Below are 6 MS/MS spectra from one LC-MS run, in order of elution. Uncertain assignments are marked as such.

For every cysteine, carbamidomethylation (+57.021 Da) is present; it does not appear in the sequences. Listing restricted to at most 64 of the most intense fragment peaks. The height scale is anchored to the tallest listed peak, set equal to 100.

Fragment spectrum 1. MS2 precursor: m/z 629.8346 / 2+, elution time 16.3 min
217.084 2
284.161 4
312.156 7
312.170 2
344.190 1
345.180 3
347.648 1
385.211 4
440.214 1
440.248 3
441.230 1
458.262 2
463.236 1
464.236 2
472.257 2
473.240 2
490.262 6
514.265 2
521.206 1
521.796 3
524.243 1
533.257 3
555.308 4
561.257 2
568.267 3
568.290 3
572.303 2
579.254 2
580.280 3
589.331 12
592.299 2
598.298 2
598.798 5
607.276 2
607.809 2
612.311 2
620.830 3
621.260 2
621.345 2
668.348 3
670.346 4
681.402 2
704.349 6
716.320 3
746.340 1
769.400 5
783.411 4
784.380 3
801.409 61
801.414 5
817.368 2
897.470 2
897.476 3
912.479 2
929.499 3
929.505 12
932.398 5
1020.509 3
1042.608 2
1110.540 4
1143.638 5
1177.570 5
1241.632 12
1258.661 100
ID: unassigned

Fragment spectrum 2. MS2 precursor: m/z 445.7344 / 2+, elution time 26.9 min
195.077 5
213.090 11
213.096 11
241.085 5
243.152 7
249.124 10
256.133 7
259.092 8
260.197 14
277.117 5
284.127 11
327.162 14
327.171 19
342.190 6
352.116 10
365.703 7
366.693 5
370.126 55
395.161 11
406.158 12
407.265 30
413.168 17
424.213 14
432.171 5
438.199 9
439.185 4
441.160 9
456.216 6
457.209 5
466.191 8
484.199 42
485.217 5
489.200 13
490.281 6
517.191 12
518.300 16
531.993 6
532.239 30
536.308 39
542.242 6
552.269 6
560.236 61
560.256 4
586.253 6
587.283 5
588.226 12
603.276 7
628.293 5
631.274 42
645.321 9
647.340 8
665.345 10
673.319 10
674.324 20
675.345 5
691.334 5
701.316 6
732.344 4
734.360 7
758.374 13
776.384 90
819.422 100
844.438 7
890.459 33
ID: AAT(-h2o)EEFIK, probability 80%; alternatively AATE(-h2o)EFIK, probability 5%
Localization is not certain.
What each peak is for the first candidate:
| m/z | ion |
|---|---|
| 260.197 | y2 |
| 406.158 | int. EEF |
| 407.265 | y3 |
| 413.168 | int. AT(-h2o)EE |
| 466.191 | b5-H2O |
| 484.199 | b5 |
| 489.200 | int. T(-h2o)EEF |
| 518.300 | y4-H2O |
| 536.308 | y4 |
| 603.276 | a6 |
| 631.274 | b6 |
| 647.340 | y5-H2O |
| 665.345 | y5 |
| 819.422 | y7 |
| 890.459 | parent |

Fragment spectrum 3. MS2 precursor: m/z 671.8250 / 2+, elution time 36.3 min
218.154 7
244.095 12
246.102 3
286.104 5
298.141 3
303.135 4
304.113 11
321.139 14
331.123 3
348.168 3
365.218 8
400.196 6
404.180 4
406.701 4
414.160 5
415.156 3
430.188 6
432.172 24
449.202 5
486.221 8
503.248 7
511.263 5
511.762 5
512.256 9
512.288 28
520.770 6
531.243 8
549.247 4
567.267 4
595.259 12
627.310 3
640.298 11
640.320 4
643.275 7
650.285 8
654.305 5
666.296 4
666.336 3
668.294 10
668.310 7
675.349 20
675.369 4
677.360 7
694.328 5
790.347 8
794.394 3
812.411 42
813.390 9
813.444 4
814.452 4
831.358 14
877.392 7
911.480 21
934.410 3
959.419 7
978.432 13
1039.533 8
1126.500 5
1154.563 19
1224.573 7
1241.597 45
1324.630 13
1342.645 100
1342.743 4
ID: no reliable match

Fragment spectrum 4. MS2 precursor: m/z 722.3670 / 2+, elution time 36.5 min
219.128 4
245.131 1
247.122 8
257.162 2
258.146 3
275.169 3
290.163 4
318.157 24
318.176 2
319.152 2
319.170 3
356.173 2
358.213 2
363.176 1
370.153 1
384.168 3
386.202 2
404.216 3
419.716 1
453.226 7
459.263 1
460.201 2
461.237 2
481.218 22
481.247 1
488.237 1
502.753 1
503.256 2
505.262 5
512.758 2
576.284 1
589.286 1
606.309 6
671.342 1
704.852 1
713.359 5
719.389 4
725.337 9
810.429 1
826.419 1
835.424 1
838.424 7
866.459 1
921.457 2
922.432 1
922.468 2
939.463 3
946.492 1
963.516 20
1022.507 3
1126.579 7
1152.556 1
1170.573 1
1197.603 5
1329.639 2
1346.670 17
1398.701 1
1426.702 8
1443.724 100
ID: unidentified

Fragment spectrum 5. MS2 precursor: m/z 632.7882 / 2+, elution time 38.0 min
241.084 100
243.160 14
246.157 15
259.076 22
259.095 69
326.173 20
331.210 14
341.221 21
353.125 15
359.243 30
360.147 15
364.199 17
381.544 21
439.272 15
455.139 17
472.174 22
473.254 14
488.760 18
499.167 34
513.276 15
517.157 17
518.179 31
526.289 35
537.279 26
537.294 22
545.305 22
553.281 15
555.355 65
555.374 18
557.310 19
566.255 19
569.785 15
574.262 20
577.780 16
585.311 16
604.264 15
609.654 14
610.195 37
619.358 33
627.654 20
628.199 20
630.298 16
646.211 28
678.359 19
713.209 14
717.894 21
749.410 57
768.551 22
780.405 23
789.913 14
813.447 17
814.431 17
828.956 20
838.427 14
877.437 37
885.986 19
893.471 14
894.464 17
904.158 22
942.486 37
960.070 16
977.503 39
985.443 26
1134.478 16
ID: (fo)-TEEEEM(ox)ILAR, probability 80%; alternatively T(fo)EEEEM(ox)ILAR, probability 5%
Localization is not certain.
What each peak is for the first candidate:
| m/z | ion |
|---|---|
| 241.084 | b2-H2O |
| 246.157 | y2 |
| 259.095 | b2 |
| 359.243 | y3 |
| 360.147 | a3 |
| 499.167 | b4-H2O |
| 619.358 | y5 |
| 628.199 | b5-H2O |
| 646.211 | b5 |
| 813.447 | y7-CH4SO |
| 877.437 | y7 |
| 942.486 | y8-CH4SO |

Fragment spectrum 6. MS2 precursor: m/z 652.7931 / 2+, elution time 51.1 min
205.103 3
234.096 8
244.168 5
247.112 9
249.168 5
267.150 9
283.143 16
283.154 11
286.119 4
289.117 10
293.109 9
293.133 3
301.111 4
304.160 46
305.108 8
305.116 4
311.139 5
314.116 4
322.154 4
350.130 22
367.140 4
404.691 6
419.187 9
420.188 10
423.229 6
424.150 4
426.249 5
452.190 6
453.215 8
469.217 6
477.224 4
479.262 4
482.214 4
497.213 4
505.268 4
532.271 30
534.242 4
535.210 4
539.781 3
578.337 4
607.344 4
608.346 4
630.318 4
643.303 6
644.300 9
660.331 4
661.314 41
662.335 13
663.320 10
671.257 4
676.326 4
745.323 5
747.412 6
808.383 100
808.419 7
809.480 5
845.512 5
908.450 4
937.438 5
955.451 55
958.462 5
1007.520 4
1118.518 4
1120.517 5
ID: no confident match

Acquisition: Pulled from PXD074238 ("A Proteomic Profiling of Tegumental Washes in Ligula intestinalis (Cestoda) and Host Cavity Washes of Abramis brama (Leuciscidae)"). The study characterises the host–parasite interface between Ligula intestinalis plerocercoids and their fish host, the common bream. Proteomes of tegumental washes from the parasite surface and of body cavity washes from infected and uninfected bream were compared, with each sample run in duplicate. Sample conditions: extract: PBS wash with protease inhibitors. The digesting enzyme was trypsin. The mass spectrometer used for acquisition was timsTOF Pro.